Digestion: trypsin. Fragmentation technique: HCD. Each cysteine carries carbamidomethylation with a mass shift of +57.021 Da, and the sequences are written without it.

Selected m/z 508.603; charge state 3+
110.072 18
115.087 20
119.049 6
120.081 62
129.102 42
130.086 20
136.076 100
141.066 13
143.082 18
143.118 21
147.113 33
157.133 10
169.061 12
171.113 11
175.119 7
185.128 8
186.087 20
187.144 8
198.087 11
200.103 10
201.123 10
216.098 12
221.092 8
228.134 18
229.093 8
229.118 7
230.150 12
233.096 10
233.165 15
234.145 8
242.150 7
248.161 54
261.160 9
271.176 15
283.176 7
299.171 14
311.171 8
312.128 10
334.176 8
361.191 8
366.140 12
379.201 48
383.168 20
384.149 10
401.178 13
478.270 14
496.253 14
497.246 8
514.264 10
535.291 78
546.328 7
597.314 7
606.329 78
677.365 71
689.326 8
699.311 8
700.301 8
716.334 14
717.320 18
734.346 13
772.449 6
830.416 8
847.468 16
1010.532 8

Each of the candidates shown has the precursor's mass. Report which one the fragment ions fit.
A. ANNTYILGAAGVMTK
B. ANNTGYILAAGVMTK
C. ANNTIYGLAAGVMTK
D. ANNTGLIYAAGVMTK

Answer: C

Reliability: 99%
Annotated peaks: 147.113: y1 +K | 248.161: y2 +T | 379.201: y3 +M | 478.270: y4 +V | 535.291: y5 +G | 606.329: y6 +A | 677.365: y7 +A | 847.468: y9 +GL | 1010.532: y10 +Y | 186.087: b2 +AN | 401.178: b4 +NT | 514.264: b5 +I | 734.346: b7 +YG | 129.102: y1-H2O | 130.086: y1-NH3 | 230.150: y2-H2O | 361.191: y3-H2O | 169.061: b2-NH3 | 383.168: b4-H2O | 384.149: b4-NH3 | 496.253: b5-H2O | 716.334: b7-H2O | 717.320: b7-NH3 | 115.087: int. AA-CO | 143.082: int. AA | 143.118: int. GL-CO | 157.133: int. LA-CO | 171.113: int. GL | 185.128: int. LA | 198.087: int. NT-H2O | 200.103: int. AAG | 216.098: int. NT | 221.092: int. YG | 228.134: int. AGV | 229.093: int. NN | 233.096: int. MT | 242.150: int. GLA | 299.171: int. AAGV | 334.176: int. IYG | 136.076: immonium Y